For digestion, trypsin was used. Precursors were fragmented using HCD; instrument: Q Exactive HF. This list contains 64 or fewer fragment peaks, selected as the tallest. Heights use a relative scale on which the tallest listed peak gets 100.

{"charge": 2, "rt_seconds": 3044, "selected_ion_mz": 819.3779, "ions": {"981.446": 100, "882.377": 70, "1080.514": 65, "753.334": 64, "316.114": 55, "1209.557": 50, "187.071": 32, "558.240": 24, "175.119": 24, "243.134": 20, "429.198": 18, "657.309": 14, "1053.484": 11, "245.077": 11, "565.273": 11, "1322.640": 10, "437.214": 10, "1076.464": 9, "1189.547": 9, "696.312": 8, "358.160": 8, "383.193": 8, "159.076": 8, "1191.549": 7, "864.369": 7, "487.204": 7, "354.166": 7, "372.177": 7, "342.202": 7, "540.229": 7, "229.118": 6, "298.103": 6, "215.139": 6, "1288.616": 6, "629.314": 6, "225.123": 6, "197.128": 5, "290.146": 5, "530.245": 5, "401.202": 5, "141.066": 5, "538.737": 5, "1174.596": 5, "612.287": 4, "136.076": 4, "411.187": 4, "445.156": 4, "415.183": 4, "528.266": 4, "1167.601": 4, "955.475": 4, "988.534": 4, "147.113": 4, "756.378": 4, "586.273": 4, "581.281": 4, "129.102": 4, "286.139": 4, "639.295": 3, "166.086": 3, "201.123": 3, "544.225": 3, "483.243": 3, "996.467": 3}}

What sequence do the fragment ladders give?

Since the precursor at m/z 819.3779 has charge 2+, its neutral mass is 1636.741 Da.

y series | from C-terminus | start H2O + H+ (19.018):
y1 175.119: +156.101 = R
y2 290.146: +115.027 = D
y3 437.214: +147.068 = F
y4 565.273: +128.059 = Q
y5 696.312: +131.039 = M
y6 753.334: +57.022 = G
y7 882.377: +129.043 = E
y8 981.446: +99.069 = V
y9 1080.514: +99.068 = V
y10 1209.557: +129.043 = E
y11 1322.640: +113.083 = L/I
Subtract the last y ion from the whole peptide (MH+): 315.11 = maybe E + W; order not shown

b series read N-terminus first; origin at a proton (1.007):
b(n) 187.071: +186.064 = maybe W, or A + D, or E + G; order not shown
b(n) 316.114: +129.043 = E
b(n) 429.198: +113.084 = L/I
b(n) 558.240: +129.042 = E
b(n) 657.309: +99.069 = V
b(n) 756.378: +99.069 = V

These singly charged ions give only part of the sequence: {186.064}ELEVVEGMQFDR. I and L are not distinguished.

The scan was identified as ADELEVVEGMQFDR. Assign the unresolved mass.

Gap 186.064 -> AD (186.064)
The peptide's calculated mass is 1636.740 Da.

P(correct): 0.99
Peak labels:
- a2, 159.076
- y1, 175.119
- b2, 187.071
- EV-CO internal, 201.123
- EL-CO internal, 215.139
- EL-H2O internal, 225.123
- EV internal, 229.118
- EL internal, 243.134
- DE internal, 245.077
- VEG internal, 286.139
- y2, 290.146
- b3-H2O, 298.103
- b3, 316.114
- LEV internal, 342.202
- ELE-H2O internal, 354.166
- DEL internal, 358.160
- ELE internal, 372.177
- a4, 401.202
- b4-H2O, 411.187
- b4, 429.198
- y3, 437.214
- DELE internal, 487.204
- a5, 530.245
- b5-H2O, 540.229
- b5, 558.240
- y4, 565.273
- a6, 629.314
- b6-H2O, 639.295
- b6, 657.309
- y5, 696.312
- y6, 753.334
- b7, 756.378
- y7-H2O, 864.369
- y7, 882.377
- y8, 981.446
- y9, 1080.514
- y10-H2O, 1191.549
- y10, 1209.557
- y11, 1322.640